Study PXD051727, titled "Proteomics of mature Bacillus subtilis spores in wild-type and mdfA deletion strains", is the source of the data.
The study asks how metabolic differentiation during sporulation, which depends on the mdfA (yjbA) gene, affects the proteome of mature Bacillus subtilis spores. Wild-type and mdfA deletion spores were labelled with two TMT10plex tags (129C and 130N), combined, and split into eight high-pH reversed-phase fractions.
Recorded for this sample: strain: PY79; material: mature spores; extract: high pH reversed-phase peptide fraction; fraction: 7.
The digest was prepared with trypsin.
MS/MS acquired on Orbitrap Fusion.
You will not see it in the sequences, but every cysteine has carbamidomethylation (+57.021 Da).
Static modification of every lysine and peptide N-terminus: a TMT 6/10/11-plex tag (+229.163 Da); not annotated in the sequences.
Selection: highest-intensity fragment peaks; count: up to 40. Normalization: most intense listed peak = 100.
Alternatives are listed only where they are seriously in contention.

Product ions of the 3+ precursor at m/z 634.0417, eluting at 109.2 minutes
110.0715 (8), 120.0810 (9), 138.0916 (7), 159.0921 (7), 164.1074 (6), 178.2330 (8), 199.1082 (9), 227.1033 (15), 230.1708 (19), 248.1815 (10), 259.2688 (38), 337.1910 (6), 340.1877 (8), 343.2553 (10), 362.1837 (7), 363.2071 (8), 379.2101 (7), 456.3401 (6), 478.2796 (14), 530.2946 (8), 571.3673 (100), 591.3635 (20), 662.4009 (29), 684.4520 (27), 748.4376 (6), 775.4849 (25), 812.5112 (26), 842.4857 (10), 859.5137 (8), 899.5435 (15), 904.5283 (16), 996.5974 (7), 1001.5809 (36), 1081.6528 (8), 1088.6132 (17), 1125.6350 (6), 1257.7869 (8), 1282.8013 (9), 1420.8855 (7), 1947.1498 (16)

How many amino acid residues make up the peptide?
It has 15 residues.

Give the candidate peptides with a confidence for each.
LLDIQSPELAIVFGR
Assignment confidence: almost certain
Other contenders: nothing close

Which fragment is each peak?
120.0810 immonium F
199.1082 int PE-CO
227.1033 int PE
230.1708 intact tag
340.1877 int PEL
343.2553 b1
362.1837 y3-NH3
379.2101 y3
456.3401 b2
478.2796 y4
571.3673 b3
591.3635 y5
662.4009 y6
684.4520 b4
775.4849 y7
812.5112 b5
899.5435 b6
904.5283 y8
996.5974 b7
1001.5809 y9
1088.6132 y10
1125.6350 b8

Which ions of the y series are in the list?
y3, y4, y5, y6, y7, y8, y9 and y10.

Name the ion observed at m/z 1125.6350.
The peak at m/z 1125.6350 is assigned to b8, which represents the first 8 residues (LLDIQSPE), charge 1+.

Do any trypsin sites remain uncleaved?
Missed cleavages: none.

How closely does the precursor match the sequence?
The computed m/z is 634.0417; the error is therefore 0.0 ppm.